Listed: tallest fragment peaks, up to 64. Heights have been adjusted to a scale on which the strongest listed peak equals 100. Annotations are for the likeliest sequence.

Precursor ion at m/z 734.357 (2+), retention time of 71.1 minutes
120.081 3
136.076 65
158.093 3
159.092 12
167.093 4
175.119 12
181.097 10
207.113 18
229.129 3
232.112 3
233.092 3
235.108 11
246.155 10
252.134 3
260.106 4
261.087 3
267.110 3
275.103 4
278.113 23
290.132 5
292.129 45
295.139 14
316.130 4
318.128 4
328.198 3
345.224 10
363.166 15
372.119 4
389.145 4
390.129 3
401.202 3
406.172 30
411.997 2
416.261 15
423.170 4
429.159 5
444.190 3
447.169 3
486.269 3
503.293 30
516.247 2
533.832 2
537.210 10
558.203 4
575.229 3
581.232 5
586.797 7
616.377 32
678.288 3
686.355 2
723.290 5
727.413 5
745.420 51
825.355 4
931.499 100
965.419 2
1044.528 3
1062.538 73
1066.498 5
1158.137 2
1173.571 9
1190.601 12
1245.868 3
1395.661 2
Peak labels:
136.08	immonium Y
158.09	y1-NH3
159.09	immonium W
175.12	y1
229.13	y2-NH3
246.16	y2
260.11	b2-H2O
278.11	b2
290.13	int. MW-CO
292.13	int. YQ
316.13	int. WE
318.13	int. MW
328.20	y3-NH3
345.22	y3
389.15	b3-NH3
401.20	int. ELSA
406.17	b3
416.26	y4
423.17	int. YQM
429.16	int. MWE-H2O
447.17	int. MWE
486.27	y5-NH3
503.29	y5
516.25	int. WELS
537.21	b4
575.23	int. QMWE
586.80	y10-H2O 2+
616.38	y6
723.29	b5
727.41	y7-H2O
745.42	y7
931.50	y8
965.42	b7
1044.53	y9-H2O
1062.54	y9
1173.57	y10-NH3
1190.60	y10
ID: (carb)-AYQMWELSAVAR
Confidence: 0.99
Modified residues: carbamylation on the N-terminus | Formula: C65H98N18O19S | Matched intensity: 82% | Protein's organism: Homo sapiens | Neutral mass: 1466.699 Da

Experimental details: The specimen is from Homo sapiens. Experimental condition: clinical group: histologically normal; time: adult; material: CD4+ T cells; extract: basic reversed-phase peptide fractionation; method: basic reversed-phase fractionation, LTQ Orbitrap Elite; fraction: 17. Precursor fragmentation: HCD.